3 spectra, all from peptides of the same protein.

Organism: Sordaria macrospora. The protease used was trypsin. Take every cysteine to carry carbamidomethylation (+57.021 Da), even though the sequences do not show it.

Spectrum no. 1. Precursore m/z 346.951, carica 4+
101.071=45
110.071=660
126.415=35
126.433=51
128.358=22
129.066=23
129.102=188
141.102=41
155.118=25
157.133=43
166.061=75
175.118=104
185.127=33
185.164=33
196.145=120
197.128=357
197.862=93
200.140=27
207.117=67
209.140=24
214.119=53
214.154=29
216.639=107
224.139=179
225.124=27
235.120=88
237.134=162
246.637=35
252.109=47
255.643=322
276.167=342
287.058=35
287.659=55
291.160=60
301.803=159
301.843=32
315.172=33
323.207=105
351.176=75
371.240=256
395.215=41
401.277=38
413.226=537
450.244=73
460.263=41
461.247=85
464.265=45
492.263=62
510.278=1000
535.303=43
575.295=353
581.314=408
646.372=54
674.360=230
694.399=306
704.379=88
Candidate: QLVHNVLAPHTR (very strong, 99%)
What each peak is: a1 = 101.071, Imm-H = 110.071, int LA-CO = 157.133, y1 = 175.118, int LA = 185.127, y3++ = 207.117, int VH-CO = 209.140, int NV = 214.119, a2 = 214.154, b2-H2O = 224.139, b2-NH3 = 225.124, int PH = 235.120, int VH = 237.134, y4-H2O++ = 246.637, int HN = 252.109, y4++ = 255.643, y2 = 276.167, b5-H2O++ = 287.659, y5++ = 291.160, b3-H2O = 323.207, int VHN = 351.176, y3-H2O = 395.215, y3 = 413.226, int VHNV = 450.244, b4-H2O = 460.263, b4-NH3 = 461.247, y4-H2O = 492.263, y4 = 510.278, b5-NH3 = 575.295, y5 = 581.314, b6-NH3 = 674.360, y6 = 694.399

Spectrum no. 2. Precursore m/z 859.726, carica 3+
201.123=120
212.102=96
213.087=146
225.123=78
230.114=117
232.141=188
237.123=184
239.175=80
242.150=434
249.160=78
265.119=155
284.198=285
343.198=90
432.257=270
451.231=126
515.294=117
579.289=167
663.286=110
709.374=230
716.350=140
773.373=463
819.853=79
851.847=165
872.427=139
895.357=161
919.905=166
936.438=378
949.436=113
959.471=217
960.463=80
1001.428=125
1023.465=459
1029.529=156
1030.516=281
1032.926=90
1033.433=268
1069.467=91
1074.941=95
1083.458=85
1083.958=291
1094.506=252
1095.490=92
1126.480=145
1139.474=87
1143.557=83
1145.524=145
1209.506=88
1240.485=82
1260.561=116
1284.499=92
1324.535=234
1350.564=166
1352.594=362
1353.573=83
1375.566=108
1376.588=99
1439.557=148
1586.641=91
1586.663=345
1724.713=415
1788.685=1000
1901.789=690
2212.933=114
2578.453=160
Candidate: GLLQTYLSDFDDDASYGHM[Oxidation]SLGR (very strong, 99%)
What each peak is: int LS = 201.123, int QT-H2O = 212.102, int QT = 230.114, y2 = 232.141, int TY-CO = 237.123, int LQ = 242.150, int TY = 265.119, b3 = 284.198, int LQT = 343.198, y4 = 432.257, y5-CH4SO = 515.294, y5 = 579.289, y7-CH4SO = 709.374, y6 = 716.350, y7 = 773.373, y8 = 936.438, y9-CH4SO = 959.471, y9 = 1023.465, y18++ = 1032.926, y19-NH3++ = 1074.941, y19++ = 1083.458, y10 = 1094.506, y11-CH4SO = 1145.524, y22++ = 1260.561, y12 = 1324.535, y13 = 1439.557, y14 = 1586.663, y16-CH4SO = 1724.713, y16 = 1788.685, y17 = 1901.789

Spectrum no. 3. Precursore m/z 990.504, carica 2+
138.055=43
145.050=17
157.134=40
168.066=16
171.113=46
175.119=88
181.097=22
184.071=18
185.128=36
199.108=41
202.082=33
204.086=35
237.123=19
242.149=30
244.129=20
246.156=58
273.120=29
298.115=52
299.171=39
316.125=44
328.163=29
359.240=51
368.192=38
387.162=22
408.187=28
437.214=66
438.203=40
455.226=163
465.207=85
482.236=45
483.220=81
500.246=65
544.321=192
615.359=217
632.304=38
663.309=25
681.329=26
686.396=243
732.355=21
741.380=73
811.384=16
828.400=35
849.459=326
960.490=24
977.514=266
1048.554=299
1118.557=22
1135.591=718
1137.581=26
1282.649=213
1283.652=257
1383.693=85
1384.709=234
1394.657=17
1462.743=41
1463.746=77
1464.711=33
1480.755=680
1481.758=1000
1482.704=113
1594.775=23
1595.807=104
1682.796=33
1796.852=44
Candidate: ALGGSNPTFSAQYAAGQLAR (very strong, 99%)
What each peak is: a2 = 157.134, int LG = 171.113, y1 = 175.119, int PT-H2O = 181.097, int SN-H2O = 184.071, b2 = 185.128, int PT = 199.108, int SN = 202.082, b3 = 242.149, y2 = 246.156, b4 = 299.171, int GGSN = 316.125, int AAGQ = 328.163, y3 = 359.240, b5-H2O = 368.192, b6-H2O = 482.236, b6-NH3 = 483.220, b6 = 500.246, y5 = 544.321, y6 = 615.359, int PTFSAQ = 632.304, b8-NH3 = 681.329, y7 = 686.396, b9-NH3 = 828.400, y8 = 849.459, y9-NH3 = 960.490, y9 = 977.514, y10 = 1048.554, y11-NH3 = 1118.557, y11 = 1135.591, y12 = 1282.649, y12 13C = 1283.652, y13 = 1383.693, y14-H2O = 1462.743, y14-NH3 = 1463.746, y14 = 1480.755, y14 13C = 1481.758, y15 = 1594.775

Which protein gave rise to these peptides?
1-phosphatidylinositol 4-kinase (SMACR_04234, A0A8S8ZMG2).